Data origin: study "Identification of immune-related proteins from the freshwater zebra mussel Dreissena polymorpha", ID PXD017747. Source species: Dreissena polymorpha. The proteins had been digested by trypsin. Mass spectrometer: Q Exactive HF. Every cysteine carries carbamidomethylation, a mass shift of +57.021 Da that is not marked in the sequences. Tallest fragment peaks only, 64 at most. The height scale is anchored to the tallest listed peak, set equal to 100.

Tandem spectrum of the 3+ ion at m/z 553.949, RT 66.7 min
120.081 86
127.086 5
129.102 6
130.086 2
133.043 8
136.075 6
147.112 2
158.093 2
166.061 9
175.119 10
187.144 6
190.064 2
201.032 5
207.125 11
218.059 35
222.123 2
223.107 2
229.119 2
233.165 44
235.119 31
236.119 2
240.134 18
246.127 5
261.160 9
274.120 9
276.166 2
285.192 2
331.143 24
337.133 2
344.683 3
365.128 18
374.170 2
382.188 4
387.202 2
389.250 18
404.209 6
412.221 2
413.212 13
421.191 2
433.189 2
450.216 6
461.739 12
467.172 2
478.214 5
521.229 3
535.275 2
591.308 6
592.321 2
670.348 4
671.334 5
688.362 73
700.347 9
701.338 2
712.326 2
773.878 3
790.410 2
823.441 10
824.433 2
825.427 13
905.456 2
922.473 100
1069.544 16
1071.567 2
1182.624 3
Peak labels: 175.119 y1 +R | 276.166 y2 +T | 389.250 y3 +I | 591.308 y5 +SD | 688.362 y6 +P | 344.683 y6 2+ | 825.427 y7 +H | 413.212 y7 2+ | 922.473 y8 +P | 461.739 y8 2+ | 1182.624 y10 +LF | 700.347 y12 2+ +GC | 773.878 y13 2+ +F | 261.160 b2 +IF | 478.214 b4 +GC | 535.275 b9 2+ | 158.093 y1-NH3 | 670.348 y6-H2O | 671.334 y6-NH3 | 404.209 y7-H2O 2+ | 905.456 y8-NH3 | 233.165 a2 | 450.216 a4 | 190.064 internal-GC-CO | 207.125 internal-PH-CO | 218.059 internal-GC | 229.119 internal-DI | 235.119 internal-PH | 246.127 internal-CL-CO | 274.120 internal-CL | 331.143 internal-GCL | 365.128 internal-FGC | 382.188 internal-FPH | 421.191 internal-CLF | 120.081 imm F | 133.043 imm C(cam)
Ranking:
* IFGCLFPHPSDITR - 99%
Chemical formula: C76H114N20O20S
Theoretical neutral mass: 1658.8239 Da
Matched intensity: 83%
Bonds covered: 10 of 13